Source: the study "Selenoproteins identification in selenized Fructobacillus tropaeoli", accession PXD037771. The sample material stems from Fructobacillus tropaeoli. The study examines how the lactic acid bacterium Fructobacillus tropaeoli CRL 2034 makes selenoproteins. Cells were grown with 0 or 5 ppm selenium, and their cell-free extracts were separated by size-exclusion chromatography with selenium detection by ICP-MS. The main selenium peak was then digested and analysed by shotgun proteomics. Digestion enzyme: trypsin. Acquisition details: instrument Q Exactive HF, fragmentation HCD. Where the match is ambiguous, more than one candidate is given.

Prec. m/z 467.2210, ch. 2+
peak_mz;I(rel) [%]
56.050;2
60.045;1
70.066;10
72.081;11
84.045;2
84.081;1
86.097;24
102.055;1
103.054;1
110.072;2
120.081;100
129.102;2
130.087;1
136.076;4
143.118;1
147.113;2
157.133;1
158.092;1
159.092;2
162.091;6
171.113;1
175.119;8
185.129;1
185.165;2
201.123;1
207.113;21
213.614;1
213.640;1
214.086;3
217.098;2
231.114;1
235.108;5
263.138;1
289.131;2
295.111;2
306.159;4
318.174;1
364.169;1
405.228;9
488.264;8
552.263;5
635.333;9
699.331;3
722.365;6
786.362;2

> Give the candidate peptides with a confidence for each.
1) FSFM[Oxidation]VMR: 0.99

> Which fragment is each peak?
175.119 [y1], 306.159 [y2], 405.228 [y3], 552.263 [y4], 699.331 [y5], 786.362 [y6], 235.108 [b2], 158.092 [y1-NH3], 289.131 [y2-NH3], 488.264 [y4-CH4SO], 635.333 [y5-CH4SO], 722.365 [y6-CH4SO], 217.098 [b2-H2O], 364.169 [b3-H2O], 207.113 [a2], 231.114 [internal VM], 295.111 [internal FM[Oxidation]], 60.045 [immonium S], 72.081 [immonium V], 120.081 [immonium F]

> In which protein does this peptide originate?
Teichoic acid D-alanyltransferase (R53137_KAKDMLNK_00775, A0ABM9MU38), residues 301 to 307 (other genes whose proteins hold it: 1).

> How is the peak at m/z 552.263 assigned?
The m/z 552.263 peak is y4, meaning the last 4 residues (MVMR), charge 1+.